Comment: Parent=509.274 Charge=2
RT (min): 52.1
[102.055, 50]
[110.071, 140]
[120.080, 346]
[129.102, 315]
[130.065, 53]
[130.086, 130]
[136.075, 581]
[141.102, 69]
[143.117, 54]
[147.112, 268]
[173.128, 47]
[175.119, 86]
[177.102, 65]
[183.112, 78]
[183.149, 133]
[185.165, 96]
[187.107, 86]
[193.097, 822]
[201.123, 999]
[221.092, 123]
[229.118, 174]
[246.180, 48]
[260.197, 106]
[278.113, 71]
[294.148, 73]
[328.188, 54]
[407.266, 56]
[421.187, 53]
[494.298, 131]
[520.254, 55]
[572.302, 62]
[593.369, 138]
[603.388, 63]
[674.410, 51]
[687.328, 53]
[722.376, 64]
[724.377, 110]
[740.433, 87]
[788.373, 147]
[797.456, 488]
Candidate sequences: {"GYGFVSFLK": "50%", "GYGFVSFIK": "50%"}
These differ only by I and L, which have the same mass.
What each peak is for the first candidate:
mz,ion
147.112,y1+
260.197,y2+
407.266,y3+
494.298,y4+
593.369,y5+
740.433,y6+
797.456,y7+
221.092,b2+
278.113,b3+
129.102,y1-H2O+
130.086,y1-NH3+
193.097,a2+
187.107,int. VS
120.080,immonium F
136.075,immonium Y

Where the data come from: Sample conditions: organism: Dichocoenia stokesii; material: coral nubbin (tissue with skeleton). The sample was digested using trypsin. These spectra were measured on Orbitrap Fusion Lumos.